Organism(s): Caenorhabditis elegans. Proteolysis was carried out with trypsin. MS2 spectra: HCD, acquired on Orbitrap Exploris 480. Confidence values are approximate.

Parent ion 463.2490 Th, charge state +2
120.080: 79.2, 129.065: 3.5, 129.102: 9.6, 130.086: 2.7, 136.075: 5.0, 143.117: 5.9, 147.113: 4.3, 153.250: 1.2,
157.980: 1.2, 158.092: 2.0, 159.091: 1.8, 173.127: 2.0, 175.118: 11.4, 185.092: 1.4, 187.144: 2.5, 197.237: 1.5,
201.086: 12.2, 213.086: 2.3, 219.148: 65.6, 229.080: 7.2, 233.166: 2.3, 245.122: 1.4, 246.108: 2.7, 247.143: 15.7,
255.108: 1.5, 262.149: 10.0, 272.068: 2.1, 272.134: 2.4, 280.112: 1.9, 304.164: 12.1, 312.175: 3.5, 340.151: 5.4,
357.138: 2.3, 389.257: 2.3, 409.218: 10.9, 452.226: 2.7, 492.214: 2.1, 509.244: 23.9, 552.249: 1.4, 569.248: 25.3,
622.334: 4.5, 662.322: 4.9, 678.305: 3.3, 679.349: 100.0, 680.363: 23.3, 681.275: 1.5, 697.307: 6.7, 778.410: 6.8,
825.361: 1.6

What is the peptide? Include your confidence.
FVGIGYNR
Chance of being right: 0.99
Other contenders: none found

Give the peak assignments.
175.118 = y_1; 452.226 = y_3; 509.244 = y_4; 622.334 = y_5; 679.349 = y_6; 778.410 = y_7; 247.143 = b_2; 304.164 = b_3; 158.092 = y_1-NH3; 272.134 = y_2-NH3; 492.214 = y_4-NH3; 662.322 = y_6-NH3; 219.148 = a_2; 120.080 = Imm-F; 136.075 = Imm-Y

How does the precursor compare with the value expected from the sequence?
Error in ppm: +1.8 (calculated m/z 463.2482).

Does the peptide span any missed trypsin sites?
Zero.

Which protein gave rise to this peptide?
Nucleoporin Nup54 alpha-helical domain-containing protein (npp-1, Q9U3B9), residues 312 to 319.

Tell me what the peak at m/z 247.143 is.
That's b_2 at m/z 247.143, in other words the first 2 residues (FV), charge 1+.